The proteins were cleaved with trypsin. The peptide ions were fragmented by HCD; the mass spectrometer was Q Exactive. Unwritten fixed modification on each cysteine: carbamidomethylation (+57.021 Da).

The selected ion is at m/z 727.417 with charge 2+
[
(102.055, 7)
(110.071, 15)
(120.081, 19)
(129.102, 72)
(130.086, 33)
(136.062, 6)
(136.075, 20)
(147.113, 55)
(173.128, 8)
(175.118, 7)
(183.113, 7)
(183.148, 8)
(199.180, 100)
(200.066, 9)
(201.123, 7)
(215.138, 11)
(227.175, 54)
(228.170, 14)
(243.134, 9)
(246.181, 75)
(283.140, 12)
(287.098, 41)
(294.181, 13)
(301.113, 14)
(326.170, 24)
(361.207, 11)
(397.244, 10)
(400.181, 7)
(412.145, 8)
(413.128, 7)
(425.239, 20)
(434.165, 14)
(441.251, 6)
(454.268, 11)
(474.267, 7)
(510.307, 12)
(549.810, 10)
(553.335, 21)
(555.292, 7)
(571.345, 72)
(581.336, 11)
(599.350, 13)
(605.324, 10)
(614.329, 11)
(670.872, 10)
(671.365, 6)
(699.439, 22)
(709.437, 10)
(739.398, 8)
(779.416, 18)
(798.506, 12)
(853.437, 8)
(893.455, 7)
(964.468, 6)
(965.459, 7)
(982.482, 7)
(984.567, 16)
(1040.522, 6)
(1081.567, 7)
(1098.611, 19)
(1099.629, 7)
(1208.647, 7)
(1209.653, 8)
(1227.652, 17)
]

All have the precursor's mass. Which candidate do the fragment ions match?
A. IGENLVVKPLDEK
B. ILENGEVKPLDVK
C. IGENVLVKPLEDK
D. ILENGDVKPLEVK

B (ILENGEVKPLDVK).

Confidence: 99%
Identified fragments: 147.113 -> y1; 246.181 -> y2; 361.207 -> y3; 571.345 -> y5; 699.439 -> y6; 798.506 -> y7; 984.567 -> y9; 1098.611 -> y10; 549.810 -> y10(2+); 1227.652 -> y11; 614.329 -> y11(2+); 670.872 -> y12(2+); 227.175 -> b2; 1208.647 -> b11; 129.102 -> y1-18; 130.086 -> y1-17; 228.170 -> y2-18; 553.335 -> y5-18; 1209.653 -> y11-18; 605.324 -> y11-18(2+); 199.180 -> a2; 215.138 -> internal-LE-28; 243.134 -> internal-LE; 301.113 -> internal-ENG; 326.170 -> internal-PLD; 400.181 -> internal-NGEV; 425.239 -> internal-PLDV; 454.268 -> internal-EVKP; 102.055 -> imm. E